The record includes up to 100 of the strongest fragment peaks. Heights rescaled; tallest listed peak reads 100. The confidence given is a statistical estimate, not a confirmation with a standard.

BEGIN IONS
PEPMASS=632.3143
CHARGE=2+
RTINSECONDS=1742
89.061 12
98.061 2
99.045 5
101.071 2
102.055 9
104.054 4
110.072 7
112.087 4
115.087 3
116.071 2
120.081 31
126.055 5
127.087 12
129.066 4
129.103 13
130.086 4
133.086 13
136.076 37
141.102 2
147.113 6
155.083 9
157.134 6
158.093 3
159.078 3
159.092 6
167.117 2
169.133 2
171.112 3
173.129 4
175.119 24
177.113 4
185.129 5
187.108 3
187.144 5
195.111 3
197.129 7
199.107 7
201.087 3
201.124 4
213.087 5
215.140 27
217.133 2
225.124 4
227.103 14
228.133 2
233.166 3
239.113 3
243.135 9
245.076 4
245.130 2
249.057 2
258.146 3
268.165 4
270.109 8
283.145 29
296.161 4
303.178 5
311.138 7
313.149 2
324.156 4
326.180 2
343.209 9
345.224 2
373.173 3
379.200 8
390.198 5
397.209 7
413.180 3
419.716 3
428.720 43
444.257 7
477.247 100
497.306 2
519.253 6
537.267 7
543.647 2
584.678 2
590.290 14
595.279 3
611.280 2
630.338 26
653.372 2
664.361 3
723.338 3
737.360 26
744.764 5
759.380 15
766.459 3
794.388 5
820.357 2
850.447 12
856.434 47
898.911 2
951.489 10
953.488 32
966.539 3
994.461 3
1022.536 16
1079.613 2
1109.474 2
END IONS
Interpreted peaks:
102.055 imm E
112.087 imm R-NH3
120.081 imm F
136.076 imm Y
158.093 y1-NH3
159.092 imm W
167.117 PP-CO internal
171.112 TP-CO internal
175.119 y1
195.111 PP internal
199.107 TP internal
217.133 FP-CO internal
227.103 PE internal
245.130 FP internal
283.145 a2
311.138 b2
324.156 PPE internal
326.180 y3-NH3
343.209 y3
413.180 PEW internal
419.716 y7-H2O^2
428.720 y7^2
444.257 y4
477.247 y8^2
611.280 PPEWT internal
630.338 y5
759.380 y6
856.434 y7
953.488 y8
Best hit: YFPPEWTPAR [0.99]
Error: +4.5 ppm | Bond coverage: 7 of 9 | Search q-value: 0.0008 | Measured neutral mass: 1262.614 Da | Order not fixed by the main ion series: Y1-F2, P8-A9

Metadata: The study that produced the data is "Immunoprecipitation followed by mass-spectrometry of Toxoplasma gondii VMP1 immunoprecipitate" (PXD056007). Origin (species): Toxoplasma gondii RH. Cleaved with trypsin. Acquisition: HCD on Q Exactive HF.